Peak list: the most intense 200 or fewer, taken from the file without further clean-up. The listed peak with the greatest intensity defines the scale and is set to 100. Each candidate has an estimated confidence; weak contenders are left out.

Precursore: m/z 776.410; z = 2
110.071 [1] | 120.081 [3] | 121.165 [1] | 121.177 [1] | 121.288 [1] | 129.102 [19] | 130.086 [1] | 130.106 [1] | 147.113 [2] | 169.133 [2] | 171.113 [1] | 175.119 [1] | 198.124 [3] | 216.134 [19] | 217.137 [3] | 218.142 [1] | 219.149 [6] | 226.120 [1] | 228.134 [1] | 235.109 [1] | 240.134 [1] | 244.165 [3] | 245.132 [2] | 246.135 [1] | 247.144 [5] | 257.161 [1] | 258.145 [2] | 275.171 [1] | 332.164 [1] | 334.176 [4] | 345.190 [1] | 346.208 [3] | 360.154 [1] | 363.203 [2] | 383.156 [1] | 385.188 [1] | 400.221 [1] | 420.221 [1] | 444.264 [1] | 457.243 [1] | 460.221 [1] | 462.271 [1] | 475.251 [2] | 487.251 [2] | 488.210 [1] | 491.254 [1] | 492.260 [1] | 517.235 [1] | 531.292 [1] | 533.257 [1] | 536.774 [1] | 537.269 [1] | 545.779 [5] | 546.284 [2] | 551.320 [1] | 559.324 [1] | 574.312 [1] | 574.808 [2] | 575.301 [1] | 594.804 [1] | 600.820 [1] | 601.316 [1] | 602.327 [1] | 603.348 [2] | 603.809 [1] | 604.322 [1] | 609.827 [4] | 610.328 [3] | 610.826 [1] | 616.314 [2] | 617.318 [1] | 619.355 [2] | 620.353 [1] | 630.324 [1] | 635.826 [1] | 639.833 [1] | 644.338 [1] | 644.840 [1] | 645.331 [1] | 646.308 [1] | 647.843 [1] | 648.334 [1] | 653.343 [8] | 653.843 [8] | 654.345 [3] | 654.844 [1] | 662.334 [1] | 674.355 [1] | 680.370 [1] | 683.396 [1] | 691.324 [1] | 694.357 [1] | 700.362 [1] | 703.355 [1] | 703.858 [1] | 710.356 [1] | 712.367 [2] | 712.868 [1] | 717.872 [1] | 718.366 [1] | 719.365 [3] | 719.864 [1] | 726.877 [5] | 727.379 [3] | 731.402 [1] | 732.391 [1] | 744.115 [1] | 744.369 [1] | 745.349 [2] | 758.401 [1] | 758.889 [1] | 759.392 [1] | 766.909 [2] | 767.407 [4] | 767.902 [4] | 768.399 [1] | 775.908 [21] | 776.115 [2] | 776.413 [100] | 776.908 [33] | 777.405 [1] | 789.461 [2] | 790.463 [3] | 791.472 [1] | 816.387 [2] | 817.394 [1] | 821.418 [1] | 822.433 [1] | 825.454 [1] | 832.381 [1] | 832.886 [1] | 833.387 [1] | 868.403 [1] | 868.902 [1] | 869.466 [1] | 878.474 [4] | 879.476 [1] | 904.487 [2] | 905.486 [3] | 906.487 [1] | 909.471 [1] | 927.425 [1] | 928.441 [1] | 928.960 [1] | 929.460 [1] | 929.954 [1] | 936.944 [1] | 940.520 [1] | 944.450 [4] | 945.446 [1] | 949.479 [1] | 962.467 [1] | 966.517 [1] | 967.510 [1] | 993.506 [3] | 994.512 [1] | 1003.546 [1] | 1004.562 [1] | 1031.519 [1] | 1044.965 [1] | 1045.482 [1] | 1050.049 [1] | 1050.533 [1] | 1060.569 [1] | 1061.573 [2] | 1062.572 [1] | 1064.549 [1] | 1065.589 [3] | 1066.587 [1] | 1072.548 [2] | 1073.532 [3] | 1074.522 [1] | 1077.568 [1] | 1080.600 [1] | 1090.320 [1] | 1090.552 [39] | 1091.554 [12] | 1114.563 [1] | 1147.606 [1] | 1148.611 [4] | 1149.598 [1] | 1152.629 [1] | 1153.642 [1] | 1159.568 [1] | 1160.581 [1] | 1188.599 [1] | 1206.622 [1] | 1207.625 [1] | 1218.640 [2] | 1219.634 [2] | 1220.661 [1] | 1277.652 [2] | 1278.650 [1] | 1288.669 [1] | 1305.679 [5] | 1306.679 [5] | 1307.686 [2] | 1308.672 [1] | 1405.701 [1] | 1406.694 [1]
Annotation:
y1 +K	147.11
y2 +Q	275.17
y3 +A	346.21
y4 +E	475.25
y5 +K	603.35
y6 +Q	731.40
y7 +F	878.47
y8 +D	993.51
y9 +P	1090.55
y9^2	545.78
y10 +K	1218.64
y10^2	609.83
y11 +S	1305.68
y11^2	653.34
y12^2 +F	726.88
b2 +VF	247.14
b3 +S	334.18
b4 +K	462.27
b5 +P	559.32
b6 +D	674.36
b7 +F	821.42
b8 +Q	949.48
b9 +K	1077.57
b10 +E	1206.62
b10^2	603.81
b11 +A	1277.65
b12 +Q	1405.70
b12^2	703.36
y1-H2O	129.10
y1-NH3	130.09
y2-H2O	257.16
y2-NH3	258.15
y4-H2O	457.24
y9-H2O	1072.55
y9-NH3	1073.53
y9-H2O^2	536.77
y9-NH3^2	537.27
y10-H2O^2	600.82
y10-NH3^2	601.32
y11-H2O^2	644.34
y12-H2O^2	717.87
y12-NH3^2	718.37
b4-H2O	444.26
b10-H2O	1188.60
b10-H2O^2	594.80
b11-H2O^2	630.32
b12-H2O^2	694.36
a2	219.15
precursor-H2O^2	767.41
precursor^2	776.41
int. SK-H2O	198.12
int. SK	216.13
int. FS	235.11
int. FSK-H2O	345.19
int. PDF	360.15
int. FSK	363.20
int. PDFQ	488.21
int. PDFQKE	745.35
imm. F	120.08
y1-H2O M+1	130.11
int. SK M+1	217.14
int. SK M+2	218.14
y9^2 M+1	546.28
y10^2 M+1	610.33
y10^2 M+2	610.83
y11-H2O^2 M+1	644.84
y11^2 M+1	653.84
y11^2 M+2	654.35
y11^2 M+3	654.84
b12^2 M+1	703.86
y12^2 M+1	727.38
precursor-H2O^2 M+1	767.90
precursor-H2O^2 M+2	768.40
precursor^2 M+1	776.91
precursor^2 M+2	777.41
y7 M+1	879.48
y8 M+1	994.51
y9 M+1	1091.55
b10 M+1	1207.63
y10 M+1	1219.63
b11 M+1	1278.65
y11 M+1	1306.68
y11 M+2	1307.69
b12 M+1	1406.69
Peptide: VFSKPDFQKEAQK - 0.99
Modified residues: none | Formula: C71H110N18O21 | Calculated mass: 1550.8093 Da | Matched intensity: 74% | Bonds covered: 12 of 12 | Protein's organism: Akkermansia muciniphila | Observed mass: 1550.805 Da | Specificity: one end was not made by the enzyme | Order taken from the database: none

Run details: Derived from Akkermansia muciniphila ATCC BAA-835. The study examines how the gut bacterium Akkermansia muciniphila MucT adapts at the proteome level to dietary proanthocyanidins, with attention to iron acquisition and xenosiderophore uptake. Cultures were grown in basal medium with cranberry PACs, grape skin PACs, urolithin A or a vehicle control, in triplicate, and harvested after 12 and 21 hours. Sample conditions: strain: MucT (ATCC BAA-835); material: cells; medium: basal medium; treatment: vehicle control; time: 21 h. The protein sample was treated with trypsin for digestion. The spectra come from Orbitrap Exploris 480, and fragmentation was by HCD.